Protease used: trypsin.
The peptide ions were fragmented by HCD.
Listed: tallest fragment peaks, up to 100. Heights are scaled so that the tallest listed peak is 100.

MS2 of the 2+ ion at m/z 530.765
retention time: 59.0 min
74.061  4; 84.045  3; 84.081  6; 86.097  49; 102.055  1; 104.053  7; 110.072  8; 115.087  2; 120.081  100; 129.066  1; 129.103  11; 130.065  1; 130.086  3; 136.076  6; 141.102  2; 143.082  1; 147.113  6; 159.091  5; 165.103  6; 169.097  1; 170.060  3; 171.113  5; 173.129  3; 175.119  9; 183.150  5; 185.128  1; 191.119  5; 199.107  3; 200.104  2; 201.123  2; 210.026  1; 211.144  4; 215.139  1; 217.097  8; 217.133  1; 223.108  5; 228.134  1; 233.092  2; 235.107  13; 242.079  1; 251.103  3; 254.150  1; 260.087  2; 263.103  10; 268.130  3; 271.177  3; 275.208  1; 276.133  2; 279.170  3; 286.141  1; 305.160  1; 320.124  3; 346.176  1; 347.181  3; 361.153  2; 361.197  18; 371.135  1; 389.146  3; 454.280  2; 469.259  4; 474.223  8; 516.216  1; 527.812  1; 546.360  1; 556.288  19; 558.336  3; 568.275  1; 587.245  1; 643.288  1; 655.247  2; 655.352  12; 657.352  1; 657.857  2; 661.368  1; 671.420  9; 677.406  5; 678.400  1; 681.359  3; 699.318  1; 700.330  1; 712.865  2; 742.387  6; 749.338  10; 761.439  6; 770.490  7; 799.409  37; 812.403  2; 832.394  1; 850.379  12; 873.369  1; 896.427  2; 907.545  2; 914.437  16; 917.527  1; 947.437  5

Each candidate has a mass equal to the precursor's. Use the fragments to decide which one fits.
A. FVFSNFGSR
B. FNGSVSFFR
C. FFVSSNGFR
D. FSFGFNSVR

FNGSVSFFR, option B.

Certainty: 99%
Assignments:
m/z 175.12: y1
m/z 469.26: y3
m/z 556.29: y4
m/z 655.35: y5
m/z 742.39: y6
m/z 799.41: y7
m/z 305.16: y2-NH3
m/z 896.43: y8-NH3
m/z 389.15: b4-NH3
m/z 120.08: imm(F)